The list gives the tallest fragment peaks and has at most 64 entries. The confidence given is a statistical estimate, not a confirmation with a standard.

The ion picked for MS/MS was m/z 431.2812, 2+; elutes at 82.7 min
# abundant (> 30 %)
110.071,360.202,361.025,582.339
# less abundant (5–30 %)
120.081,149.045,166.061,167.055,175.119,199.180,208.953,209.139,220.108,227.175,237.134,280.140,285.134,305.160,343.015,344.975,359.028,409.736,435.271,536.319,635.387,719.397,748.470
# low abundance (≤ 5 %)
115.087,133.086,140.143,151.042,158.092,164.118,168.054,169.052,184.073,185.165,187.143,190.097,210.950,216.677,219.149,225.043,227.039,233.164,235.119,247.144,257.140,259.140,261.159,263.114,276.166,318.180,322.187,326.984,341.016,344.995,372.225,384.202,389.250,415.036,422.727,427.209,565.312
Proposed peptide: LLVFLTR, high
Mods: none
Chemical formula: C42H72N10O9
Mass error: -0.6 ppm
Matched intensity: 20%
Cleavages seen: 6 of 6
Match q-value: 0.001
Species: Phaffia rhodozyma
Precursor neutral mass: 860.548 Da
Order not fixed by the main ion series: none
Labelled peaks:
imm(F) 120.081
y1-NH3 158.092
y1 175.119
a2 199.180
b2 227.175
y2-NH3 259.140
y2 276.166
y3-NH3 372.225
y3 389.250
y4 536.319
y5 635.387
y6 748.470

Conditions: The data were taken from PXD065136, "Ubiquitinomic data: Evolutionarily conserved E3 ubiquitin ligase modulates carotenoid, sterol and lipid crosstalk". The material is from Phaffia rhodozyma. Sample details: strain: CBS 6938; material: cells; time: 12 h culture; extract: K-ε-GG ubiquitin remnant peptide enrichment. Peptides were generated by digestion with trypsin. Recorded with HCD fragmentation (instrument: Q Exactive HF-X).